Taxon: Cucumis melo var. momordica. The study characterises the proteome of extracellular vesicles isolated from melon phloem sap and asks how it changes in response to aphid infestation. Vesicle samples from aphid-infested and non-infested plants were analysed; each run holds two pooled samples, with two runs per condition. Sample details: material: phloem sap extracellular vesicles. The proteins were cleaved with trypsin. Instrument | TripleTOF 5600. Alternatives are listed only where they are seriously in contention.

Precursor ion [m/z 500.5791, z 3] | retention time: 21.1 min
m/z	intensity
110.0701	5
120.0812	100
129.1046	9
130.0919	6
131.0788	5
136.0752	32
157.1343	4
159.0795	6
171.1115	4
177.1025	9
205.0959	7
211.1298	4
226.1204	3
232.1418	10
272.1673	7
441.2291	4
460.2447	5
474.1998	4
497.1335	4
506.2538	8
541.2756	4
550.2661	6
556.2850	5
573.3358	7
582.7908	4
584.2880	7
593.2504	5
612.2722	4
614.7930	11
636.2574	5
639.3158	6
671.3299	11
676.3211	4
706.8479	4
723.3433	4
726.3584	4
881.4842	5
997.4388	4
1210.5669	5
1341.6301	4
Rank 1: SAIEAM[Oxidation]NGHILDGR
Confidence in the match: 99%
Mods: oxidation on M6; Calculated mass: 1498.7198 Da; Explained intensity: 22%; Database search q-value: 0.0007
Marked peaks: 232.1418 -> y2 | 460.2447 -> y4 | 573.3358 -> y5 | 441.2291 -> y8 2+ | 550.2661 -> y10 2+ | 614.7930 -> y11 2+ | 671.3299 -> y12 2+ | 706.8479 -> y13 2+ | 159.0795 -> b2 | 1210.5669 -> y11-H2O | 582.7908 -> y11-CH4SO 2+ | 110.0701 -> Imm-H